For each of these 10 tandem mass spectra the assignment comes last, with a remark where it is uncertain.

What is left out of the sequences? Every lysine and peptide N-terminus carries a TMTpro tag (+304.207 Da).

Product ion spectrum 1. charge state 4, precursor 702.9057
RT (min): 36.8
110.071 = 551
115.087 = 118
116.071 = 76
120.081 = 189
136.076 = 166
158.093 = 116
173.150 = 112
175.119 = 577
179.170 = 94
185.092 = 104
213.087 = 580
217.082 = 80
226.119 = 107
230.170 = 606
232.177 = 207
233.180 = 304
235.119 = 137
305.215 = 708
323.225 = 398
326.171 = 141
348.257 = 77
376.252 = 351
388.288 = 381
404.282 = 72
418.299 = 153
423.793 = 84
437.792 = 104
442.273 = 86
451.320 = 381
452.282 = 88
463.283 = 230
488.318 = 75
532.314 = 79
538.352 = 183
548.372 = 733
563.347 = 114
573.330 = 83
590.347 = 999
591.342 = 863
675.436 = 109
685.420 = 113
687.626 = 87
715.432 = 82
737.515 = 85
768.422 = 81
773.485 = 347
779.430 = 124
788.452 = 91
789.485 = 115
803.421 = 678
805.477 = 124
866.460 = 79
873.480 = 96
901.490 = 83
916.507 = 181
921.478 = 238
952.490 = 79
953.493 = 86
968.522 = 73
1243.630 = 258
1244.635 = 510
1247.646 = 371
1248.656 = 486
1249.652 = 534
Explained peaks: b3 at 591.342, y2 at 548.372, tag ion at 305.215, b5 at 803.421, y1 at 451.320, b1 at 376.252, y4 at 773.485, b2 at 463.283, b6 at 916.507, internal-PDL at 326.171, internal-PTSSK at 805.477, y9^2 at 789.485, a3 at 563.347, b3-18 at 573.330, a1 at 348.257
Proposed sequence: ASQPDLVDTPTSSKPQPK (confident, 99%)
Mods: only the fixed ones | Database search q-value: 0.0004

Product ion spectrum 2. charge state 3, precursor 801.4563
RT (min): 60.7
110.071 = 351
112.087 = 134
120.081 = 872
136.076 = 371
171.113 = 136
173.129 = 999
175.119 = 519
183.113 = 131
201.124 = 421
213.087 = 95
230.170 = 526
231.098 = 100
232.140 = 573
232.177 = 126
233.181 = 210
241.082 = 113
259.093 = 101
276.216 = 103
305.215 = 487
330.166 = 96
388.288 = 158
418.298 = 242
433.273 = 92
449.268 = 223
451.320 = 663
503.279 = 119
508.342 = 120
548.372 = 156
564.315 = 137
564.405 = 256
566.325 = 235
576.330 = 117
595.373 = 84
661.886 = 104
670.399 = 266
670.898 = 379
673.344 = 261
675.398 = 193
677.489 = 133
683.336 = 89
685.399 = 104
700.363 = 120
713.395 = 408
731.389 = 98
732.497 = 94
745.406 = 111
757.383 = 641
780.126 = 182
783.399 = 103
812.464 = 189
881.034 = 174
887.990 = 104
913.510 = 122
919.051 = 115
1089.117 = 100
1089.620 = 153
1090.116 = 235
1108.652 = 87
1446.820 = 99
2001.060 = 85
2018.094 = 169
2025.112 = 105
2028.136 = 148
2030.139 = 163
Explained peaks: immonium F at 120.081, y1 at 451.320, tag ion at 305.215, y2 at 564.405, precursor-64^3 at 780.126, immonium R-17 at 112.087, y3 at 677.489, b2-64 at 503.279, b4-64 at 745.406
Proposed sequence: M[Oxidation]DELQLFRGDTVLLK (tentative, 60%)

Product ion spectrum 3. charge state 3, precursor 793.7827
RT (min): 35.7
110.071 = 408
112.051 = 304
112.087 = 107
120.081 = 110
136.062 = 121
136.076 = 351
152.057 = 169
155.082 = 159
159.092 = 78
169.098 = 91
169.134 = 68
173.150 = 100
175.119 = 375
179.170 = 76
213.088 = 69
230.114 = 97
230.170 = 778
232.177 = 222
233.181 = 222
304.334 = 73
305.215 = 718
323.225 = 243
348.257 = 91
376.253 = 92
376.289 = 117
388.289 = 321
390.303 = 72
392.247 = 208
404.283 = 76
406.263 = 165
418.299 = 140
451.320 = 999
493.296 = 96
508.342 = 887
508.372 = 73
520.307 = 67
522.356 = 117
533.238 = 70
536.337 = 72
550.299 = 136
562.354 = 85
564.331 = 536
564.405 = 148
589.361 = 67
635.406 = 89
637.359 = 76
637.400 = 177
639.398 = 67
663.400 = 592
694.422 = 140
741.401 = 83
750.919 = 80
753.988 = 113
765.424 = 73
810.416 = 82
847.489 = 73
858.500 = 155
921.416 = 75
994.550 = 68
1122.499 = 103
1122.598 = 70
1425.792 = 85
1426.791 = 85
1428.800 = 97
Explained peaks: y1 at 451.320, tag ion at 305.215, b1 at 392.247, y2 at 522.356, immonium F at 120.081, b8^2 at 750.919, y7 at 1122.598
Proposed sequence: SGKFTQQDIDEAK (fairly confident, 90%)
Mods: only the fixed ones | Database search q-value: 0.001

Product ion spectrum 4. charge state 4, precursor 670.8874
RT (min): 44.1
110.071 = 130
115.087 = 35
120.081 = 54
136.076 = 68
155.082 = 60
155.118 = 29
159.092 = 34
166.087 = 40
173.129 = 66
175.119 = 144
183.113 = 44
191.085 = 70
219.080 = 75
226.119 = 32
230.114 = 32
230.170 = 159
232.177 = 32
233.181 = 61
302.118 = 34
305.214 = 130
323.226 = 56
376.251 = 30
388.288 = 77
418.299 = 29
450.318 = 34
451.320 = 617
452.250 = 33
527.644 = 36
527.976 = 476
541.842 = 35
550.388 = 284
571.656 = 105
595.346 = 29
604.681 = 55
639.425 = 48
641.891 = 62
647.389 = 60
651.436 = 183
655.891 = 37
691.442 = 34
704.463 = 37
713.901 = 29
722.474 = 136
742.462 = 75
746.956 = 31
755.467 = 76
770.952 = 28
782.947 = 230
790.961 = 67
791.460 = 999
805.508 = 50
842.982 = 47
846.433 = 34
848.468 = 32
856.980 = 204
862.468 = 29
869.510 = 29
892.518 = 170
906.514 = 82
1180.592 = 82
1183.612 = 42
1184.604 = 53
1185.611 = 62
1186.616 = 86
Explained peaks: b13^2 at 791.460, y1 at 451.320, b13^3 at 527.976, y2 at 550.388, b13-17^2 at 782.947, b14^2 at 856.980, y3 at 651.436, y4 at 722.474, tag ion at 305.214, b14^3 at 571.656, b15^2 at 906.514, internal-M[Oxidation]A at 219.080, internal-M[Oxidation]A-28 at 191.085, b10-17^2 at 647.389, b15^3 at 604.681, y5-64 at 805.508, y4-18 at 704.463, b14-17^2 at 848.468, y5 at 869.510
Proposed sequence: GRLNRLPAAGVGDMVM[Oxidation]ATVK (fairly confident, 90%)
Mods: oxidation on M16 | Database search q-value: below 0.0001

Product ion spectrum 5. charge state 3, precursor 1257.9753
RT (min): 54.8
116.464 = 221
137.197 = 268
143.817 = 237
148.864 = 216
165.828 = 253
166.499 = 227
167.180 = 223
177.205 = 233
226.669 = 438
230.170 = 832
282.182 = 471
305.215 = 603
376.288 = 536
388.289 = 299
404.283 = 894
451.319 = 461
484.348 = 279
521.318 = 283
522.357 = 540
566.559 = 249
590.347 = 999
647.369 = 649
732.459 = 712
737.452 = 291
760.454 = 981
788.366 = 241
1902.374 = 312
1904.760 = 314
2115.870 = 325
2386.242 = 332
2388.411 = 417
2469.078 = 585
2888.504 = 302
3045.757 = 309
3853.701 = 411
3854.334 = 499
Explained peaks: b3 at 590.347, b5 at 760.454, b1 at 404.283, a5 at 732.459, b4 at 647.369, tag ion at 305.215, y2 at 522.357, a1 at 376.288, internal-PLA at 282.182, y1 at 451.319, y4 at 737.452
Proposed sequence: VADGLPLAASMQEDEQSGRDLQQYQSQAK (fairly confident, 90%)
Mods: only the fixed ones | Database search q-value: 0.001

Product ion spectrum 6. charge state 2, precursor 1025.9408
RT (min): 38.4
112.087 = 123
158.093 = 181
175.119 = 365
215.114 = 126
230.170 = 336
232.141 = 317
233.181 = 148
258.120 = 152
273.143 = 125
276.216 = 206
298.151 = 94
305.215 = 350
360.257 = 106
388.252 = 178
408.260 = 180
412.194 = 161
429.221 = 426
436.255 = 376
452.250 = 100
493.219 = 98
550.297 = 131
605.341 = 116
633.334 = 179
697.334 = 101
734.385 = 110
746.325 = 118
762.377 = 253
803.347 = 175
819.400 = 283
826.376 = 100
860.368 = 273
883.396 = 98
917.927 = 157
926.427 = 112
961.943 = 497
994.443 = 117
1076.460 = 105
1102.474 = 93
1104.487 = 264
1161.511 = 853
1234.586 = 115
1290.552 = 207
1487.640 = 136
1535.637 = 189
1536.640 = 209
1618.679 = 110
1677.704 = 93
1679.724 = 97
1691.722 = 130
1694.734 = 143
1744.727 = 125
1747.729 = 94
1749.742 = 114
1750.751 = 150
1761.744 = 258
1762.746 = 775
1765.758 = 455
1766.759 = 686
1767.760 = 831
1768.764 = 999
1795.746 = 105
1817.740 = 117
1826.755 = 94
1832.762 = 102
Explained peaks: y12-64 at 1161.511, y4-64 at 429.221, b1 at 436.255, y1 at 175.119, tag ion at 305.215, y2 at 232.141, b6-64 at 819.400, y9-64 at 860.368, y11-64 at 1104.487, b5-64 at 762.377, y13-64 at 1290.552, y1-17 at 158.093, a1 at 408.260, b4-64 at 633.334, y8-64 at 803.347, b3 at 550.297, y2-17 at 215.114, immonium R-17 at 112.087, y7-64 at 746.325, b11-64 at 1234.586, b4 at 697.334, b5 at 826.376, b6 at 883.396, y4 at 493.219
Proposed sequence: MGGM[Oxidation]EGPFGGGMENM[Oxidation]GR (leaning, 75%) or MGGM[Oxidation]EGPFGGGM[Oxidation]ENMGR (doubtful, 10%)

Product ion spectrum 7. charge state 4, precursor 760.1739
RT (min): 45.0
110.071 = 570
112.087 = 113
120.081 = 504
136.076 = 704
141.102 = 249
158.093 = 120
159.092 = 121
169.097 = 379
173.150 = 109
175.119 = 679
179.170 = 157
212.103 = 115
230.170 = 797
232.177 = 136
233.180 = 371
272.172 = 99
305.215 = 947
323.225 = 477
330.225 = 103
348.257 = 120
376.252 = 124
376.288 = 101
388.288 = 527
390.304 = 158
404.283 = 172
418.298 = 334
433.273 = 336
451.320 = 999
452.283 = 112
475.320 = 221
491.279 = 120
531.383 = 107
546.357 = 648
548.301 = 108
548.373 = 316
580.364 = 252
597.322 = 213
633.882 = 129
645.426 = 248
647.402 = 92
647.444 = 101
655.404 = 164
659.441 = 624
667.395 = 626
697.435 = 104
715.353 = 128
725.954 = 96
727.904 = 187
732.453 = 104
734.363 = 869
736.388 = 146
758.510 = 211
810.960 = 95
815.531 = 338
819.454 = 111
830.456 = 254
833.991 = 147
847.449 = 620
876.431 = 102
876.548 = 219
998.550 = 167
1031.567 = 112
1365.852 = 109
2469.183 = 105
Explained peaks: y1 at 451.320, tag ion at 305.215, immonium Y at 136.076, b2 at 546.357, y3 at 667.395, b3 at 659.441, b5 at 815.531, b1 at 433.273, y4 at 830.456, y2 at 580.364, b4 at 758.510, y6 at 998.550
Proposed sequence: QLIVGVNKM[Oxidation]DSTEPAYSEK (confident, 99%)
Mods: oxidation on M9 | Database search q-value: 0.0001

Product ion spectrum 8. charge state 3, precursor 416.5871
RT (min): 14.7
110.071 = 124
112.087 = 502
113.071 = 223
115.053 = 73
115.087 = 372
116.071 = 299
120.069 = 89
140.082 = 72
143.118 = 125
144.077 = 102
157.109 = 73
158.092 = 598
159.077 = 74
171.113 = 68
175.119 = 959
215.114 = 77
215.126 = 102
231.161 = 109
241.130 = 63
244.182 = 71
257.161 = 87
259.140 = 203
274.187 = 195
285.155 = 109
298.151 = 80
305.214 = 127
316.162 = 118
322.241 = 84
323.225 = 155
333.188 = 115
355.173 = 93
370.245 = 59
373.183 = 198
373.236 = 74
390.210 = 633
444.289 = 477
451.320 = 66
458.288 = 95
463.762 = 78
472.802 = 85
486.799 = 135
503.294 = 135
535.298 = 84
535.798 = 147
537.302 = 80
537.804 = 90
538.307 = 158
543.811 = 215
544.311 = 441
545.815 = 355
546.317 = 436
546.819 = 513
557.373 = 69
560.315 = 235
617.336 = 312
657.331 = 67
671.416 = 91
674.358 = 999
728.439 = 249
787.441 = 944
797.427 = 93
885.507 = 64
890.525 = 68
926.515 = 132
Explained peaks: y8 at 674.358, y1 at 175.119, y9 at 787.441, y4 at 390.210, y1-17 at 158.092, immonium R-17 at 112.087, y7 at 617.336, b5-17 at 728.439, y6 at 560.315, y2-17 at 259.140, y4-17 at 373.183, b8^2 at 486.799, y5 at 503.294, tag ion at 305.214, internal-LG-28 at 143.118, y3-17 at 316.162, y3 at 333.188, b1^2 at 231.161, internal-LGGG at 285.155, b7^2 at 458.288, b4-17 at 671.416, internal-GT at 159.077, b5^2 at 373.236, y1-18 at 157.109, b2-17 at 557.373, internal-LG at 171.113, y8-17 at 657.331
Proposed sequence: RLGGGLGGTR (confident, 99%)
Mods: only the fixed ones | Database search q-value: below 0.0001

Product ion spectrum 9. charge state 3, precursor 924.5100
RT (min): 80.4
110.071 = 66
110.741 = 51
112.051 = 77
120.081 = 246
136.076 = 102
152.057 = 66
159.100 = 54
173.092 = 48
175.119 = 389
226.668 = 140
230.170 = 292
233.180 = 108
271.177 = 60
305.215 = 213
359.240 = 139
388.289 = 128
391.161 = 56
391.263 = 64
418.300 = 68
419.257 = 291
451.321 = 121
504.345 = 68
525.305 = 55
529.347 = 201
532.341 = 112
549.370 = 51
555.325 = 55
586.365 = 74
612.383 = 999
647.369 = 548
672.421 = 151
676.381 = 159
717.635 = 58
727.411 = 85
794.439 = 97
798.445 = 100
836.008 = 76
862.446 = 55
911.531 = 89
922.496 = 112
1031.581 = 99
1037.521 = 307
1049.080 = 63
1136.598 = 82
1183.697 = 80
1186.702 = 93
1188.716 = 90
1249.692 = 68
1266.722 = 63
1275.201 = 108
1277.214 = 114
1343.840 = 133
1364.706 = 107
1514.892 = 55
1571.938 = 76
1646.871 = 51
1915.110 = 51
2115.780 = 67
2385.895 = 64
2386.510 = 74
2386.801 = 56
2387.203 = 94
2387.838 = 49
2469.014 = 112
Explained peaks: y6-64 at 612.383, b3 at 647.369, y1 at 175.119, b6 at 1037.521, b1 at 419.257, immonium F at 120.081, tag ion at 305.215, y5 at 529.347, y6 at 676.381, y3 at 359.240, y10-64 at 1343.840, b5 at 922.496, b2 at 532.341, b9 at 1364.706, y8-64 at 798.445, b4 at 794.439, y9-64 at 911.531, y7-64 at 727.411, b7 at 1136.598, y12-64 at 1571.938, a2 at 504.345, a1 at 391.263, y2-17 at 271.177, internal-DFQ at 391.161, y8 at 862.446
Proposed sequence: NLDFQDVLDKLADM[Oxidation]GIAIR (confident, 99%)
Mods: oxidation on M14 | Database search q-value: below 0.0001

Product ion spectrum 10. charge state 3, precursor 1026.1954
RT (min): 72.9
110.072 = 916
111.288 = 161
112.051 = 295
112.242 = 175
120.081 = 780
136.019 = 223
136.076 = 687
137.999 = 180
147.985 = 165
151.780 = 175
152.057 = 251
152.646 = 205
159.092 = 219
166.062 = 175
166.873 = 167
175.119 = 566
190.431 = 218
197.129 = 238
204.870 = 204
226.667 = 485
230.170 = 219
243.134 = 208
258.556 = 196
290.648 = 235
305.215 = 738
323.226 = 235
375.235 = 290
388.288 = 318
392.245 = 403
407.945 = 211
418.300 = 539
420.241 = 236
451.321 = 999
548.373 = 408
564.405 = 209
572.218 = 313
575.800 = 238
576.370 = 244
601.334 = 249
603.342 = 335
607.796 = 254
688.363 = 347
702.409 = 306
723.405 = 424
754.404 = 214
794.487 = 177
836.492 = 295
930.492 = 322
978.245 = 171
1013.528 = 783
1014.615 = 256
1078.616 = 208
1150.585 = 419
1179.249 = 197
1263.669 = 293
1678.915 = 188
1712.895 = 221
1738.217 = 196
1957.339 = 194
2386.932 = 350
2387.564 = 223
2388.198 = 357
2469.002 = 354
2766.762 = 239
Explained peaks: immonium H at 110.072, y9-64 at 1013.528, tag ion at 305.215, y1 at 175.119, b1 at 418.300, b4 at 723.405, y10-64 at 1150.585, a3 at 548.373, y6 at 688.363, y8 at 930.492, b5 at 836.492, y11-64 at 1263.669, y3 at 375.235, b7-64 at 1014.615, y10^2 at 607.796, y5 at 601.334, b3 at 576.370, y10-64^2 at 575.800, b7 at 1078.616
Proposed sequence: ITGM[Oxidation]LLEIDNSELLHM[Oxidation]LESPESLR (fairly confident, 90%)
Mods: oxidation on M4 and oxidation on M16 | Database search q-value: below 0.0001

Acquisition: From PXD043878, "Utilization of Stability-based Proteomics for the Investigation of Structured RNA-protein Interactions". The sample was prepared from Homo sapiens. LNCaP nuclear lysates treated with RNA ligands; SPROX, TPP or triple helix pulldown; iFASP digestion, TMT 16-plex labelling, offline C18 cleanup; LC-MS/MS on Orbitrap Exploris 480. Recorded for this sample: strain: LNCaP; material: nuclear lysate. Digestion of the proteins employed trypsin. Measured on Orbitrap Exploris 480 (HCD).